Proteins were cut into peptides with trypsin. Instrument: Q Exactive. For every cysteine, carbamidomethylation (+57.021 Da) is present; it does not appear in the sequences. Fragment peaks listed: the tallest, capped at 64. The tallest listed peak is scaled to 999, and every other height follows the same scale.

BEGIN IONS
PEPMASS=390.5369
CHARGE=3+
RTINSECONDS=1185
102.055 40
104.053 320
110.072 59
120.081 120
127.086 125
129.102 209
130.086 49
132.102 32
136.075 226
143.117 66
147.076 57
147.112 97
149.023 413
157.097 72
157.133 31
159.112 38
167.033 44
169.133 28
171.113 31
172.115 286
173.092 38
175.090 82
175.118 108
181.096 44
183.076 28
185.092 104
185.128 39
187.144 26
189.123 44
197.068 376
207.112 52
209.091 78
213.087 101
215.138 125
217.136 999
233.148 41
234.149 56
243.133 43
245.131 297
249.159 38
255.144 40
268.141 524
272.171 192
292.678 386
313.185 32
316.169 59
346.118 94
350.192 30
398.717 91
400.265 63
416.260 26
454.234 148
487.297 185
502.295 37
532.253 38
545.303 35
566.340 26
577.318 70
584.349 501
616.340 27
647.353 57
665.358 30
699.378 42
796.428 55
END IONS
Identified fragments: 175.118 is y1; 272.171 is y2; 400.265 is y3; 487.297 is y4; 584.349 is y5; 292.678 is y5(2+); 699.378 is y6; 350.192 is y6(2+); 796.428 is y7; 398.717 is y7(2+); 245.131 is b2; 255.144 is y2-NH3; 566.340 is y5-H2O; 454.234 is y8-H2O(2+); 217.136 is a2; 157.097 is int(PS-CO); 185.092 is int(PS); 213.087 is int(PD); 215.138 is int(IE-CO); 243.133 is int(IE); 313.185 is int(PSK); 102.055 is imm. E; 104.053 is imm. M
Likeliest peptide: MIEPDPSKPR
Confidence: 99%
Modified residues: none
Precursor mass error: -1.9 ppm
Intensity explained: 51%
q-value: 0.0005